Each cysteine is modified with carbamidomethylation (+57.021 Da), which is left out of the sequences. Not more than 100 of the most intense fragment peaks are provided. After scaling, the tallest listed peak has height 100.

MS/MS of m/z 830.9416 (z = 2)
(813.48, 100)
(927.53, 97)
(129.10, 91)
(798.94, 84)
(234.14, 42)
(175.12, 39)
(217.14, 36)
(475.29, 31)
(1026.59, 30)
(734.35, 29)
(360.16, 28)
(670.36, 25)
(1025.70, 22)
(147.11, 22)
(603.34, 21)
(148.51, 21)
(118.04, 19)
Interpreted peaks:
| m/z | ion |
|---|---|
| 147.11 | y1 |
| 234.14 | y2 |
| 475.29 | y5 |
| 603.34 | y6 |
| 813.48 | y8 |
| 927.53 | y9 |
| 1026.59 | y10 |
| 360.16 | b3 |
| 734.35 | b6 |
| 129.10 | y1-H2O |
| 670.36 | b6-CH4SO |
| 217.14 | a2 |
| 798.94 | precursor-CH4SO²⁺ |
Candidate: MLDM[Oxidation]KVNPIQGLASK [probable]
Modified residues: oxidation on M4; Intensity explained: 86%; Cleavages seen: 8 of 14; Protein match: Cytochrome c oxidase subunit 4 isoform 1, mitochondrial (COX4I1, P13073); Position in protein: 145-159; Organism: Homo sapiens; Neutral mass: 1659.869 Da; Order not fixed by the main ion series: M1-D3, M4-K5, P8-I9, G11-A13

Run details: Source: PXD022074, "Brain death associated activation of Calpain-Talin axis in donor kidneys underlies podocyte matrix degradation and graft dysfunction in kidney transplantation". Sample source (organism): Homo sapiens. The sample: run type: fraction series; material: kidney cortex biopsy, pooled; fraction: gel slice 22. Cleaved with trypsin. Analysis was carried out on Q Exactive HF.